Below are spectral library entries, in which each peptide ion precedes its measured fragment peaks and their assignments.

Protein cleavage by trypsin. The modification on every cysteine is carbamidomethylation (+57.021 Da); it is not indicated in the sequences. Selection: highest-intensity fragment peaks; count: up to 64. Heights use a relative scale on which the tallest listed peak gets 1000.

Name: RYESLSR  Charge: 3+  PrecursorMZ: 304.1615
262.150;1000 y2+|536.243;518 b4+|449.210;439 b3+|531.277;425|320.171;389 b2+|
375.233;335 y3+|518.233;332 b4-H2O+|462.268;329 y4+|679.382;226|269.810;213|
136.074;205 imm Y|892.456;188|807.422;185|86.098;175 imm L/I|249.157;148|
292.177;146 a2+|106.031;145|451.201;125|563.312;125|582.340;104|
421.222;101 a3+|390.723;101|531.255;100|644.360;100|246.180;95|
291.667;85|371.534;82|451.216;82|312.194;79|563.334;72|
790.422;71|761.415;66|445.272;66|607.245;63|874.443;62|
277.148;61|129.101;60|644.354;60|513.262;60|175.122;59|
508.253;58|489.240;58|644.377;57|173.126;56|444.237;56|
444.255;55 y4-H2O+|102.053;55 imm E|508.251;51 a4+|282.159;50|603.320;50|
863.477;47|120.079;47|205.101;46|562.231;46|550.288;43|
550.261;42|235.117;41|500.219;40|283.147;38|375.242;37|
102.060;37|244.038;36|291.680;36|84.049;35
Conf.: 98%

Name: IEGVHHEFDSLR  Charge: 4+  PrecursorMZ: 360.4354
86.101;1000|375.235;937 y3+|110.075;703|120.083;687 imm F|490.258;637 y4+|
175.121;629 y1+|275.125;450|288.204;418 y2+|405.188;390|542.242;335|
514.244;313|84.047;271|102.058;269|377.192;247|386.158;226 internal HHE-H2O|
560.250;191|637.326;190 y5+|173.130;185|472.250;176 y4-H2O+|671.280;165|
267.112;161|271.178;157 y2-NH3+|294.159;156 internal GVH|258.100;151|247.131;151|
158.095;140 y1-NH3+|748.363;137 y6-H2O+|766.384;134 y6+|1307.607;131 y11-H2O+|619.309;129 y5-H2O+|
215.139;127 a2+|231.120;122|403.218;121|903.414;120|748.337;117|
766.352;107|542.265;107|532.258;106|231.109;105|689.291;99|
129.107;96|396.173;94|671.290;92|423.200;91 internal EGVH|802.384;91 b7+|
276.145;88|243.137;87 b2+|395.680;85|666.249;85|933.372;85|
903.433;82 y7+|637.352;80|249.098;79|431.230;79|514.267;79|
560.273;79|215.151;77|885.416;77 y7-H2O+|822.347;74|358.217;72|
239.116;72|529.209;71|434.206;69|404.171;69 internal HHE
Conf.: 99%

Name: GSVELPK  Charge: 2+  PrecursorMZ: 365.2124
244.162;1000 y2+|486.294;466 y4+|244.180;444|585.359;404 y5+|159.120;381|
357.251;381 y3+|468.278;320 y4-H2O+|226.123;297|99.059;259|226.164;236|
84.085;223|147.115;212 y1+|129.105;169|229.122;169|514.278;86|
479.275;85
Conf.: 99%